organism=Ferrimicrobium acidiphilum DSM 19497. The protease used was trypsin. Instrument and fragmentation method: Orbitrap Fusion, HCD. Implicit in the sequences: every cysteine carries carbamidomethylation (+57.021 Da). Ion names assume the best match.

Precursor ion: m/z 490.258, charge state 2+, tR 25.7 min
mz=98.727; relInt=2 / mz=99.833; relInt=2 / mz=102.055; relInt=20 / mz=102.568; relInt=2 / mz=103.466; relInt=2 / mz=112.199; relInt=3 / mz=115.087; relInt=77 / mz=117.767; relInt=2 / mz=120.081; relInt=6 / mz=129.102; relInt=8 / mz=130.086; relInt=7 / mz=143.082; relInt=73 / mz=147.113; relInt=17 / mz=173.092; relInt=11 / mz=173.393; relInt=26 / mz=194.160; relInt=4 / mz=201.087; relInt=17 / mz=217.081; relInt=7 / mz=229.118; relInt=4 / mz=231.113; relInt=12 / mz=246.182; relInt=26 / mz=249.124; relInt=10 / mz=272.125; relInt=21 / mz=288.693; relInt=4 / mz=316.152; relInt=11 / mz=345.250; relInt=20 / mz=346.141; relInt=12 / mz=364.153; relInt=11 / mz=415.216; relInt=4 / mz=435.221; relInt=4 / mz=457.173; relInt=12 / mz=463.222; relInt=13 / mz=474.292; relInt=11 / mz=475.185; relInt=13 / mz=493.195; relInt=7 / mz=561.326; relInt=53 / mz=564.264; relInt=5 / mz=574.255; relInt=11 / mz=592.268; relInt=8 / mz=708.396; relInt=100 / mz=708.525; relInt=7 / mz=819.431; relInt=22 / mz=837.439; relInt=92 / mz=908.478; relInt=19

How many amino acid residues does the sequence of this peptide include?
A total of 9 residues.

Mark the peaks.
147.113: y1 +K
246.182: y2 +V
345.250: y3 +V
474.292: y4 +E
561.326: y5 +S
708.396: y6 +F
837.439: y7 +E
908.478: y8 +A
143.082: b2 +AA
272.125: b3 +E
129.102: y1-H2O
130.086: y1-NH3
819.431: y7-H2O
115.087: a2
173.092: int AE-CO
201.087: int AE
217.081: int SE
229.118: int EV
316.152: int SEV
346.141: int EFS-H2O
364.153: int EFS
463.222: int FSEV
493.195: int EFSE
102.055: E immonium
120.081: F immonium

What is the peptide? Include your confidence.
#1 AAEFSEVVK	99%

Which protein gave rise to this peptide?
Fumarate hydratase class II (fumC, A0A0D8FX52), residues 170 to 178.

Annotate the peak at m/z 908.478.
The peak at m/z 908.478 comes from y8, that is, the last 8 residues (AEFSEVVK), charge 1+.

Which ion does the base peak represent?
The peak at m/z 708.396 is the ion y6, which here means the last 6 residues (FSEVVK), charge 1+.

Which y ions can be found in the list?
y1, y2, y3, y4, y5, y6, y7 and y8.